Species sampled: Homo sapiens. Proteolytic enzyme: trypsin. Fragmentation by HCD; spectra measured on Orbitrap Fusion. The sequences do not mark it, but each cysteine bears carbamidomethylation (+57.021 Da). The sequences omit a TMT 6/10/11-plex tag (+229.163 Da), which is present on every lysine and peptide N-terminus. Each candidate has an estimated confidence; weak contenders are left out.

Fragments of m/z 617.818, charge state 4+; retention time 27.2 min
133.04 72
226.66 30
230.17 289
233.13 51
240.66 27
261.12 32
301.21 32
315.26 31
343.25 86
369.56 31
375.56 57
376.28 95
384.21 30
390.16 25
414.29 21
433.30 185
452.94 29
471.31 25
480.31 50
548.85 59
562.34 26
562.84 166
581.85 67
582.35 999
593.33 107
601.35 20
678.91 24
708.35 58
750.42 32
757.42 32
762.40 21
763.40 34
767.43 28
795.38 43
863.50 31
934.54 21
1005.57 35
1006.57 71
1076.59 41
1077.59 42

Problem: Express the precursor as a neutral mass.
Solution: Using (m/z − 1.00728) × 4, the mass is 2467.243 Da.

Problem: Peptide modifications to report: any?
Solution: None to report.

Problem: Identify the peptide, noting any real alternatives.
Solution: IHTGEKPYECSDCGK, 99%

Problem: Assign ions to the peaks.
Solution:
ion	m/z
Imm-C(cam)	133.04
tag ion	230.17
b2 2+	240.66
a1	315.26
b1	343.25
b6 3+	375.56
y1	376.28
b5 2+	384.21
internal PYE	390.16
y2	433.30
b2	480.31
b6 2+	562.84
y3	593.33
y4	708.35
b9 2+	757.42
b5	767.43
y5	795.38

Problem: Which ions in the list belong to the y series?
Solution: y1, y2, y3, y4 and y5.

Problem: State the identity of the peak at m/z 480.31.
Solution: That peak, m/z 480.31, is b2: the first 2 residues (IH), charge 1+.

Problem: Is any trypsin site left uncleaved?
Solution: Missed sites: 0.